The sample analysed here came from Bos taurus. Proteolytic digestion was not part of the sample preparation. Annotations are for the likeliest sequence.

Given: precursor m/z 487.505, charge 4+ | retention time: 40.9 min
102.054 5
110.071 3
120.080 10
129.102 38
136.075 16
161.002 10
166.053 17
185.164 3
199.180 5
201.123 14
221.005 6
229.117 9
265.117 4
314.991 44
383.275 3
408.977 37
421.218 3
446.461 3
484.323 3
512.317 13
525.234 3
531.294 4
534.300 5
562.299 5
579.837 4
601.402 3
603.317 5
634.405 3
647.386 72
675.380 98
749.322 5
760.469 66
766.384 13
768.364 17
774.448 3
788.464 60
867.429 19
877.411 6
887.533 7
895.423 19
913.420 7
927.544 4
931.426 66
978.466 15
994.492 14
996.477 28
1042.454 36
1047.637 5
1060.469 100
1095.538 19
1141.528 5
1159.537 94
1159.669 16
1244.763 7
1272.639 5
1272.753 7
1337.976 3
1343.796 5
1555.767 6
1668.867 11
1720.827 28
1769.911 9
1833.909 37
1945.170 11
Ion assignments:
166.053 y1
525.234 y5
768.364 y7
931.426 y8
1060.469 y9
1159.537 y10
1720.827 y14
1833.909 y15
383.275 b3
512.317 b4
675.380 b5
788.464 b6
887.533 b7
867.429 y8-CH4SO
913.420 y8-H2O
996.477 y9-CH4SO
1042.454 y9-H2O
1095.538 y10-CH4SO
1141.528 y10-H2O
1769.911 y15-CH4SO
199.180 a2
484.323 a4
647.386 a5
760.469 a6
201.123 internal VE-CO
229.117 internal VE
562.299 internal IREY
102.054 E immonium
136.075 Y immonium
ID: LIREYIVEYSRSGSKM[+15.9949]
Match confidence: 99%
Mods: oxidation on M16
Chemical formula: C85H139N23O27S
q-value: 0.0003
Measured neutral mass: 1945.991 Da
Residues the ladder does not order: S10-R11, S12-K15